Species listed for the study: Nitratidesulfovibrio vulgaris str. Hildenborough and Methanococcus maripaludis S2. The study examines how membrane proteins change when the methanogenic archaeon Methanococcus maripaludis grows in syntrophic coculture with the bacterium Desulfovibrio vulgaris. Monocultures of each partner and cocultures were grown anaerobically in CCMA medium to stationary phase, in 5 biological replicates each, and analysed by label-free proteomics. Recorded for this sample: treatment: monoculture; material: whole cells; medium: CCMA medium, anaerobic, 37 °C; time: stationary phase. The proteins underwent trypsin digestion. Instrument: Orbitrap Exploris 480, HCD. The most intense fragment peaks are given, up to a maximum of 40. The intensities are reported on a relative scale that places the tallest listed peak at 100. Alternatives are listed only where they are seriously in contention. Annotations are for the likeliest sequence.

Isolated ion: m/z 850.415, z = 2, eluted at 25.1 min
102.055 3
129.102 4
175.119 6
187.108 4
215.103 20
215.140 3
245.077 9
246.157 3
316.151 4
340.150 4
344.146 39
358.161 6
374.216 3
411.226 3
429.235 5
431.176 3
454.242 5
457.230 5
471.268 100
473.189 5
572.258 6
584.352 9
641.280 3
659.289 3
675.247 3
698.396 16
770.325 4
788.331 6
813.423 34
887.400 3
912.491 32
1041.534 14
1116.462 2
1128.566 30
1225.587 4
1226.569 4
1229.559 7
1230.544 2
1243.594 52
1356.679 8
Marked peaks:
- y1, 175.12
- y2, 246.16
- y3, 374.22
- y4, 471.27
- y5, 584.35
- y6, 698.40
- y7, 813.42
- y8, 912.49
- y9, 1041.53
- y10, 1128.57
- y11, 1243.59
- y12, 1356.68
- b2, 215.10
- b3, 344.15
- b4, 457.23
- b5, 572.26
- b6, 659.29
- b7, 788.33
- b8, 887.40
- b10, 1116.46
- b11, 1229.56
- y4-NH3, 454.24
- y11-H2O, 1225.59
- y11-NH3, 1226.57
- b6-H2O, 641.28
- b7-H2O, 770.33
- a2, 187.11
- a3, 316.15
- a4, 429.24
- int(DE), 245.08
- int(DEI-H2O), 340.15
- int(DEI), 358.16
- int(DSEV), 431.18
- int(DEID), 473.19
- imm(E), 102.06
Proposed peptides:
1. VDEIDSEVDNIPQAR, 99%
Modifications: none; Formula: C70H114N20O29; Calculated mass: 1698.8061 Da; Source protein: Aspartate carbamoyltransferase catalytic subunit (pyrB, Q6LWQ0); Residues: 263-277; Measured neutral mass: 1698.815 Da; Stretches of unproven order: V1-D2